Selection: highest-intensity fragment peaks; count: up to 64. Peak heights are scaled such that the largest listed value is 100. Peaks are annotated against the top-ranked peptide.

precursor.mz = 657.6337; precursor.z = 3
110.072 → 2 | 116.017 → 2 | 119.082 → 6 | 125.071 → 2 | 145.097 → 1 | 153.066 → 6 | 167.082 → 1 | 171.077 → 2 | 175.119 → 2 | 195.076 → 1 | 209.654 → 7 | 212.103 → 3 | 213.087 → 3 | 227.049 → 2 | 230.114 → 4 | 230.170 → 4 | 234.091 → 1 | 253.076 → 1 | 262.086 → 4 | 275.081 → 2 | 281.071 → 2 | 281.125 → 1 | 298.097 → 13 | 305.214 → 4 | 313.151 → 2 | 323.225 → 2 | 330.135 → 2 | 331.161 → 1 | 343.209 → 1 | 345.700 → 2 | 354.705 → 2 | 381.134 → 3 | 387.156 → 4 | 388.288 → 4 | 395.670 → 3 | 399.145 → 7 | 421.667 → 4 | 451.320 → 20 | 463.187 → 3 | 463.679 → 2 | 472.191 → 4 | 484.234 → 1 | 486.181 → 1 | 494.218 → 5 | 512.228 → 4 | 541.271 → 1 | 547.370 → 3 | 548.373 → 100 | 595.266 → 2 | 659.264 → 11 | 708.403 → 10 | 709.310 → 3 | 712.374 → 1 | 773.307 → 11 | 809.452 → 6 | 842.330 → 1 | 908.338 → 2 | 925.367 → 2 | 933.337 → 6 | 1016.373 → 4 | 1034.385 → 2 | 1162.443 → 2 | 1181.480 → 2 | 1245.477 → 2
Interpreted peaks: y1 +K[TMTpro] (451.320) | y2 +P (548.373) | y3 +C[Carbamidomethyl] (708.403) | y3++ (354.705) | y4 +T (809.452) | b2 +C[Carbamidomethyl]H (298.097) | b3 +T (399.145) | b4 +I (512.228) | b5 +M[Oxidation] (659.264) | b5++ (330.135) | b6 +N (773.307) | b6++ (387.156) | b7 +C[Carbamidomethyl] (933.337) | b8 +T (1034.385) | b9 +Q (1162.443) | b3-H2O (381.134) | b4-H2O (494.218) | b5-CH4SO (595.266) | b6-CH4SO (709.310) | b8-H2O (1016.373) | b10-H2O (1245.477) | a4 (484.234) | int. TQ-H2O (212.103) | int. TQ (230.114) | int. M[Oxidation]N-CO (234.091) | int. M[Oxidation]N (262.086) | int. NC[Carbamidomethyl] (275.081) | int. TQT-H2O (313.151) | int. TQT (331.161) | imm H (110.072) | cleaved tag (305.214)
Assignment: C[Carbamidomethyl]HTIM[Oxidation]NC[Carbamidomethyl]TQTC[Carbamidomethyl]PK[TMTpro]
Probability correct: 0.99
Other possibilities: n/a
Modifications: carbamidomethylation on C1, oxidation on M5, carbamidomethylation on C7, carbamidomethylation on C11 and a TMTpro tag on K13; Elemental formula: C72[13C]7H132N22[15N]2O26S4; Bond coverage: 11 of 12; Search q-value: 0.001; Neutral mass: 1969.879 Da; Stretches of unproven order: C1-H2

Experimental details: In terms of species, the sample is from Python bivittatus. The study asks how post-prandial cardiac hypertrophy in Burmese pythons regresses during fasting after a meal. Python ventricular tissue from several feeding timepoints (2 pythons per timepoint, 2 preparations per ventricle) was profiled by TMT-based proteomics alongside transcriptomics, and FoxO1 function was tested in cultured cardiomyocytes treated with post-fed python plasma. Sample conditions: material: heart ventricle tissue; mixed: pooled feeding timepoints (TMT multiplex). Proteolysis was carried out with trypsin. The mass spectrometer was Q Exactive HF-X. Peaks come from MaxQuant's processed lists, in which most multiply charged fragments are given as 1+.